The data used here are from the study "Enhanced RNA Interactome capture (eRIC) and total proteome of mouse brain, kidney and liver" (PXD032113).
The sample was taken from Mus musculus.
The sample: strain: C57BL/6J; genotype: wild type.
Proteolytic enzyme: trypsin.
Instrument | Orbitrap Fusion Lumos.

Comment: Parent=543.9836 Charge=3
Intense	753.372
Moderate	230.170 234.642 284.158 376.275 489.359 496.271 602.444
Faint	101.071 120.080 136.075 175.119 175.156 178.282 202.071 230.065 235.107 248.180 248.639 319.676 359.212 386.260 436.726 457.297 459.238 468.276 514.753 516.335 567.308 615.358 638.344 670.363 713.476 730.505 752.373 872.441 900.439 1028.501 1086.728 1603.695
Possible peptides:
1) [TMT6plex]-EHAADFQLLK[TMT6plex]	99%
Modifications: a TMT 6/10/11-plex tag on the N-terminus and a TMT 6/10/11-plex tag on K10 | Formula: C69[13C]8H122N16[15N]2O20 | Matched intensity: 79% | Bond coverage: 9 of 9 | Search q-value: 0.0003 | Measured neutral mass: 1628.929 Da | Order not shown by the fragments: none
Matched peaks: 101.07 imm. Q, 120.08 imm. F, 230.17 tag ion, 248.64 b2++, 284.16 b3++, 319.68 b4++, 359.21 b1+, 376.28 y1+, 468.28 a2+, 489.36 y2+, 496.27 b2+, 514.75 b7++, 567.31 b3+, 602.44 y3+, 638.34 b4+, 713.48 y4-NH3+, 730.51 y4+, 753.37 b5+, 872.44 a6+, 900.44 b6+, 1028.50 b7+